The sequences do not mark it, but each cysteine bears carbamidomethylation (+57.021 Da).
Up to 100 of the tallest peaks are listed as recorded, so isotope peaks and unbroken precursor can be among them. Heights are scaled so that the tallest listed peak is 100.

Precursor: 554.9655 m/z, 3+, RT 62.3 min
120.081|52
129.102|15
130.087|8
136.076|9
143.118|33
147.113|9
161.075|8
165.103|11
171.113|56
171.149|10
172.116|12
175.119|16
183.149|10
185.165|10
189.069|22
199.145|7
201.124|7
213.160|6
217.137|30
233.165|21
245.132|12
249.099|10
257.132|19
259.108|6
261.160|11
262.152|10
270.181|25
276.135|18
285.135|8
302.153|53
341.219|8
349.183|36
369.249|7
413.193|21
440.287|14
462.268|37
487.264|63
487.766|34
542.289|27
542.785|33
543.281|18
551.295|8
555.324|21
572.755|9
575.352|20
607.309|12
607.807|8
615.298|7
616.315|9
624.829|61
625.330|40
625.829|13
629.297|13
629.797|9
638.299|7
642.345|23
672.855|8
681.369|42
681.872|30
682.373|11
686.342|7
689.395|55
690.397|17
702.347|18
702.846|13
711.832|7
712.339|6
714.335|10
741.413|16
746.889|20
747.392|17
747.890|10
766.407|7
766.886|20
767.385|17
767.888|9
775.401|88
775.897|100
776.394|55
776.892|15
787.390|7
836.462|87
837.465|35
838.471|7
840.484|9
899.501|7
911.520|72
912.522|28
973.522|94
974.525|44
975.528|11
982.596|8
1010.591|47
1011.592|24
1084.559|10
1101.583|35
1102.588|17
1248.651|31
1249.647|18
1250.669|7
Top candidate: IGMIFQHFNLLSSR, 99%
Modifications: none; Chemical formula: C76H119N21O19S; Calculated mass: 1661.8712 Da; Precursor mass error: +2.1 ppm; Intensity explained: 75%; Backbone bonds with an ion: 13 of 13; Protein: Methionine import ATP-binding protein MetN (metN, Q7N8M2); Measured neutral mass: 1661.875 Da; Residues whose order the peaks leave open: none
Peak annotations:
120.081,imm. F
143.118,a2
161.075,internal-GM-CO
171.113,b2
172.116,b2 isotope
175.119,y1
189.069,internal-GM
201.124,internal-LS
217.137,internal-MI-CO
233.165,internal-IF-CO
245.132,internal-MI
261.160,internal-IF
262.152,y2
276.135,internal-FQ
285.135,internal-HF
302.153,b3
341.219,internal-NLL
349.183,y3
413.193,internal-FQH
462.268,y4
487.264,y8 2+
487.766,y8 2+ isotope
542.289,y9-H2O 2+
542.785,y9-NH3 2+
543.281,y9-NH3 2+ isotope
551.295,y9 2+
575.352,y5
616.315,y10-NH3 2+
624.829,y10 2+
625.330,y10 2+ isotope
625.829,y10 2+ 2nd isotope
672.855,y11-NH3 2+
681.369,y11 2+
681.872,y11 2+ isotope
682.373,y11 2+ 2nd isotope
689.395,y6
690.397,y6 isotope
746.889,y12 2+
747.392,y12 2+ isotope
747.890,y12 2+ 2nd isotope
766.886,y13-NH3 2+
767.385,y13-NH3 2+ isotope
767.888,y13-NH3 2+ 2nd isotope
775.401,y13 2+
775.897,y13 2+ isotope
776.394,y13 2+ 2nd isotope
776.892,y13 2+ 3rd isotope
836.462,y7
837.465,y7 isotope
838.471,y7 2nd isotope
973.522,y8
974.525,y8 isotope
975.528,y8 2nd isotope
1084.559,y9-NH3
1101.583,y9
1102.588,y9 isotope
1248.651,y10
1249.647,y10 isotope
1250.669,y10 2nd isotope

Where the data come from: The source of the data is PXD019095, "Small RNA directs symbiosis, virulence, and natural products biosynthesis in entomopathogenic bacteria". Species of origin: Photorhabdus laumondii. Cleaved with trypsin. The peptides were measured on Q Exactive.